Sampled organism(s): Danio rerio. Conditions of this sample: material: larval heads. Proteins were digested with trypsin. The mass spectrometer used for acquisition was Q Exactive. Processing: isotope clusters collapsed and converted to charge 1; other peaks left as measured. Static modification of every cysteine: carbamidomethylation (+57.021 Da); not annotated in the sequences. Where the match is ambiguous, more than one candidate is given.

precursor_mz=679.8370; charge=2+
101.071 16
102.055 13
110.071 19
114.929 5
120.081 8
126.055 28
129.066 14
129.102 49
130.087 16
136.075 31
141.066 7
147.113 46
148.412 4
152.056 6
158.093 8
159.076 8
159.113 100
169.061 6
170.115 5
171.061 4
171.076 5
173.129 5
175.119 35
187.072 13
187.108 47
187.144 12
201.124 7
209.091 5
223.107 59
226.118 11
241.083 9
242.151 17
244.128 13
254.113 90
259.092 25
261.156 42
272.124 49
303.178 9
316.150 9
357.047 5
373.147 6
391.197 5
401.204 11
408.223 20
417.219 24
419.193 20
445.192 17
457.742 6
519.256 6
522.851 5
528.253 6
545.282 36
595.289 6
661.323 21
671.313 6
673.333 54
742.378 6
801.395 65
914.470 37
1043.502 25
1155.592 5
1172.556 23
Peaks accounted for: 175.119: y1, 303.178: y2, 417.219: y3, 545.282: y4, 673.333: y5, 801.395: y6, 401.204: y6++, 914.470: y7, 457.742: y7++, 1043.502: y8, 1172.556: y9, 187.108: b2, 316.150: b3, 445.192: b4, 158.093: y1-NH3, 528.253: y4-NH3, 159.113: a2, 671.313: precursor-NH3++, 241.083: int(EE-H2O), 242.151: int(LQ), 259.092: int(EE), 101.071: Imm-Q, 102.055: Imm-E
Sequences that fit:
- SVEELQQQNQR, firm, 99%
PTMs: none
Share of listed intensity explained: 47%
Bonds covered: 9 of 10
Taxon: Danio rerio
Residues whose order the peaks leave open: S1-V2